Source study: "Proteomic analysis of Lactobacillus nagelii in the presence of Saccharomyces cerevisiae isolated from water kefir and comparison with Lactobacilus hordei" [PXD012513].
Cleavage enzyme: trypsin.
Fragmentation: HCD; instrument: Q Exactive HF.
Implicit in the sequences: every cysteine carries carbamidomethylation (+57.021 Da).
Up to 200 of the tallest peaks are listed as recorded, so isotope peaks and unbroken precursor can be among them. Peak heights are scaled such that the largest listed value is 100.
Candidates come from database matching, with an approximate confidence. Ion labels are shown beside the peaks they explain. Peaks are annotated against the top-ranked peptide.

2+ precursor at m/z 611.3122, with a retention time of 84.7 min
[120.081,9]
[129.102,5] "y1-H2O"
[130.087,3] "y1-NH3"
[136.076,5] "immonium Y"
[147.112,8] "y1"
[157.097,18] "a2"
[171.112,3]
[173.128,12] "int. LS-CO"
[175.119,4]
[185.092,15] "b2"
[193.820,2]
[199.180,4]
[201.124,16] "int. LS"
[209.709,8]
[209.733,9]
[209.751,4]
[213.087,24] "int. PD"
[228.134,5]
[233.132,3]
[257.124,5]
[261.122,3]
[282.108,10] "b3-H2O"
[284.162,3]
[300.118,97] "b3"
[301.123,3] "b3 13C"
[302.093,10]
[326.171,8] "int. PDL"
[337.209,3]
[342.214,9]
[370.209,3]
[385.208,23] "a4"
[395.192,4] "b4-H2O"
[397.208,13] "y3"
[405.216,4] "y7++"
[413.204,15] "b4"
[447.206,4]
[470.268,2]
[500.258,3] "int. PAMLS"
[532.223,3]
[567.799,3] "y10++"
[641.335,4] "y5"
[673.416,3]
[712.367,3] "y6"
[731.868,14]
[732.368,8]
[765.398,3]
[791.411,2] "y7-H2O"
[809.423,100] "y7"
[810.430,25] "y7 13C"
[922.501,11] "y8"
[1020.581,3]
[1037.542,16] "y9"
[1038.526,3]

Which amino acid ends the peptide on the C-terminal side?
The residue is lysine (K).

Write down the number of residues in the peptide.
11 amino acid residues.

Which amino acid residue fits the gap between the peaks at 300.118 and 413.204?
They sit 113.086 apart, and that matches leucine or isoleucine (L/I) (residue mass 113.084).

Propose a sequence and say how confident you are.
SPDLPAMLSYK
Conf.: 99%

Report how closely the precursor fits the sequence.
Since the calculated m/z is 611.3128, the error works out to -1.0 ppm.

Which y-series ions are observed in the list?
y1, y3, y5, y6, y7, y8, y9 and y10.

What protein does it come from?
Phosphoserine aminotransferase (serC, A0A3Q8CZB0, Liquorilactobacillus hordei), residues 217 to 227.